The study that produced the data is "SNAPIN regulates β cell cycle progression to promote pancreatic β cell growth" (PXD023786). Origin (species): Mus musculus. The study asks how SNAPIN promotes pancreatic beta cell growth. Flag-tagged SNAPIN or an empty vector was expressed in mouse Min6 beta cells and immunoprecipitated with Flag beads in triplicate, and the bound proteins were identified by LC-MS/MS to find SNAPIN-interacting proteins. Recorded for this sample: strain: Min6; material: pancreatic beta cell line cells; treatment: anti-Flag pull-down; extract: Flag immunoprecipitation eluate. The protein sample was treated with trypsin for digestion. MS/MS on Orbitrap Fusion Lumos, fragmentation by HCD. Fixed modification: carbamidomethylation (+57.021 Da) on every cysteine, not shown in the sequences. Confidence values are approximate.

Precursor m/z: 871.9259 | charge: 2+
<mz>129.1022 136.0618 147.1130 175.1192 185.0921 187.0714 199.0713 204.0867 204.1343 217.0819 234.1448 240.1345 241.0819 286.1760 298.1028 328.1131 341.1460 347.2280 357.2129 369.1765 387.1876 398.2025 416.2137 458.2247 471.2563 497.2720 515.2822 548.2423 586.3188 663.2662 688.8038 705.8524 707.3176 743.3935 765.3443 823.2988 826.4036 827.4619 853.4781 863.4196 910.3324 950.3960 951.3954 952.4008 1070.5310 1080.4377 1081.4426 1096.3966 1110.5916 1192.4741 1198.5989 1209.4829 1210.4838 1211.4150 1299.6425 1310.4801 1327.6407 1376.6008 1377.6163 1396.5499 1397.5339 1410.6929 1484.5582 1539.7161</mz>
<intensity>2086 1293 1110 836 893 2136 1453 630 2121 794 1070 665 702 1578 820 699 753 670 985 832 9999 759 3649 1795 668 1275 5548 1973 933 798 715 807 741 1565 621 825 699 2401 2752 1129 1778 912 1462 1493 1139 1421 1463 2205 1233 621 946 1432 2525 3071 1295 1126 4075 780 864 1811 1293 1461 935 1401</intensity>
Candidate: GFQPSRPTAQQEPDGK
Posterior probability: 90%
Also possible: none
Modifications: none
Cleavages seen: 6 of 15
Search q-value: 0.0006
Protein: Coatomer subunit beta' (Copb2, O55029)
Location: 841-856
Protein's organism: Mus musculus
Neutral mass: 1741.837 Da
Order not shown by the fragments: G1-Q3, P4-Q10, P13-D14
Annotated peaks:
y(1)+ 147.1130
y(2)+ 204.1343
y(4)+ 416.2137
y(13)+ 1410.6929
y(13)++ 705.8524
b(10)+ 1070.5310
b(11)+ 1198.5989
b(12)+ 1327.6407
b(14)+ 1539.7161
y(1)-H2O+ 129.1022
y(4)-H2O+ 398.2025
a(12)+ 1299.6425
prec-NH3++ 863.4196